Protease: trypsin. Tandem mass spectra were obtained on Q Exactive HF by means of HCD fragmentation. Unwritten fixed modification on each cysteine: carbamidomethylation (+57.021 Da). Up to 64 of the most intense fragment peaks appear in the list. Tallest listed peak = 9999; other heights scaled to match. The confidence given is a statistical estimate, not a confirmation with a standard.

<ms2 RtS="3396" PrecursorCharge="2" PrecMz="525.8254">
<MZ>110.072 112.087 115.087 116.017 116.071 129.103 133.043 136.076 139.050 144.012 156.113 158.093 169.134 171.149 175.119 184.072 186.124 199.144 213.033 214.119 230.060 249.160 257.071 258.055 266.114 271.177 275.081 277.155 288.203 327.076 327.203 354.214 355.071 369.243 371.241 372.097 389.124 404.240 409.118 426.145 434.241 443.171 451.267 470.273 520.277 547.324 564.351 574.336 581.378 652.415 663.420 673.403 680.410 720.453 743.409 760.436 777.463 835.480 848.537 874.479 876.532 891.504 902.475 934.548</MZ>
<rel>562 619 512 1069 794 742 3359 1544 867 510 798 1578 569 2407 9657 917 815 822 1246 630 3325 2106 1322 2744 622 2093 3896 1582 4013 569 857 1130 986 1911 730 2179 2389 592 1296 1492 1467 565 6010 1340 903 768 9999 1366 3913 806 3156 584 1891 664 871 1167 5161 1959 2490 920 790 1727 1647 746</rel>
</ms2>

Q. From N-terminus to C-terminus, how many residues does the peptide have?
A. It contains 9 residues.

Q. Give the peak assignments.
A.
y1 +R 175.119
y3 +PV 371.241
y5 +PL 581.378
y6(2+) +R 369.243
b2 +VV 199.144
b4 +DR 470.273
b6 +PL 680.410
b7 +P 777.463
b8 +V 876.532
y1-NH3 158.093
y3-NH3 354.214
y5-NH3 564.351
y6-NH3 720.453
y7-NH3 835.480
y8-NH3 934.548
b7-NH3 760.436
a2 171.149
a6 652.415
a8 848.537
imm. R-NH3 112.087

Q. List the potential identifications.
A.
1. VVDRPLPVR 99%

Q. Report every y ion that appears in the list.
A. y1, y3, y5 and y6.

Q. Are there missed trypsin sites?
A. No site was missed.

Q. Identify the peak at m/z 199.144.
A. Identity of m/z 199.144: b2 - the first 2 residues (VV), charge 1+.

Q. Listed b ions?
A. b2, b4, b6, b7 and b8.